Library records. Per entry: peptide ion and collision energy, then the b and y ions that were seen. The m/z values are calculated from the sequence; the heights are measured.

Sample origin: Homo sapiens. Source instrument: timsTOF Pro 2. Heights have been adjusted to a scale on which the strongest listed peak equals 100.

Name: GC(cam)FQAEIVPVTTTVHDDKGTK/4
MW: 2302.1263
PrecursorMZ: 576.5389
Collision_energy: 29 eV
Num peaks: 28
218.059 12 b2
305.182 3 y3
400.698 14 y7++
433.277 15 y4
450.233 13 y8++
493.186 15 b4
500.757 11 y9++
548.304 8 y5
551.280 12 y10++
564.224 16 b5
601.804 26 y11++
651.338 21 y12++
663.331 11 y6
693.266 28 b6
699.865 100 y13++
749.399 14 y14++
800.390 14 y7
806.350 36 b7
878.422 3 b16++
899.458 8 y8
905.419 24 b8
905.981 13 y17++
1000.506 17 y9
1101.540 3 b10
1101.553 3 y10
1202.587 9 b11
1202.601 6 y11
1301.670 8 y12

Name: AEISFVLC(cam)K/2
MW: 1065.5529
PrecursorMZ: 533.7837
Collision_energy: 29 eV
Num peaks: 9
307.143 22 y2
420.228 33 y3
519.296 22 y4
647.340 21 b6
666.364 58 y5
753.396 100 y6
760.424 20 b7
866.480 38 y7
995.523 15 y8

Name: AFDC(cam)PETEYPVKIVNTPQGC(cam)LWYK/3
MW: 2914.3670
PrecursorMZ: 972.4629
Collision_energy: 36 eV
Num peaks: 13
334.140 92 b3
494.170 78 b4
633.800 47 y10++
683.335 100 y11++
803.924 63 y13++
825.398 100 b14++
950.356 56 b8
983.516 49 y16++
1051.503 89 y8
1152.551 21 y9
1211.609 86 y20++
1266.594 45 y10
1385.138 84 b23++